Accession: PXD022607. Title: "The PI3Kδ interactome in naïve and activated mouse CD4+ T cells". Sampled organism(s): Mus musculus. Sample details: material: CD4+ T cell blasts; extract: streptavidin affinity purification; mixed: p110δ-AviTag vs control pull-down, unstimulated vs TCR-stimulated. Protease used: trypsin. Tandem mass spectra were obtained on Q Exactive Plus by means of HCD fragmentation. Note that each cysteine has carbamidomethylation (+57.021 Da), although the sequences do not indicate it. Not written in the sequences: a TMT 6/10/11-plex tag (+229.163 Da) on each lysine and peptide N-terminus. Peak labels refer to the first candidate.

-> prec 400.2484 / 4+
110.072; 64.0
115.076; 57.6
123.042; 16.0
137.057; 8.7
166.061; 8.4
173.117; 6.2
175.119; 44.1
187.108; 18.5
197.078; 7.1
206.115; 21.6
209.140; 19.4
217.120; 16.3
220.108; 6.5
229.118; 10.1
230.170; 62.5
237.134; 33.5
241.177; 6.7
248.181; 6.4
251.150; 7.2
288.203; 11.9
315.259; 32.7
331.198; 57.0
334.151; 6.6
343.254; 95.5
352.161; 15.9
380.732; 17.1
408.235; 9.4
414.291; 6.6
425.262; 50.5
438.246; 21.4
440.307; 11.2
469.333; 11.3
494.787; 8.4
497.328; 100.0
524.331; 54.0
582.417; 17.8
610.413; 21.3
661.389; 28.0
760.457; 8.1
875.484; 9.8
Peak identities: 175.119 = y1 +R; 288.203 = y2 +L; 425.262 = y3 +H; 524.331 = y4 +V; 661.389 = y5 +H; 331.198 = y5++; 760.457 = y6 +V; 380.732 = y6++; 875.484 = y7 +D; 438.246 = y7++; 494.787 = y8++ +I; 343.254 = b1 +L; 440.307 = b2 +P; 497.328 = b3 +G; 610.413 = b4 +L; 408.235 = y3-NH3; 315.259 = a1; 469.333 = a3; 582.417 = a4; 209.140 = internal VH-CO; 229.118 = internal ID; 237.134 = internal VH; 251.150 = internal HL; 352.161 = internal DVH; 110.072 = imm(H); 230.170 = tag ion
Likeliest peptide: LPGLIDVHVHLR
Posterior probability: 99%
Modifications: only the fixed ones
Formula: C71[13C]4H125N20[15N]O17
Calculated mass: 1596.9667 Da
Precursor error: -1.4 ppm
Explained intensity: 81%
Bonds covered: 11 of 11
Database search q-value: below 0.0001
Protein: Multifunctional protein CAD (Cad, B2RQC6)
Measured neutral mass: 1596.964 Da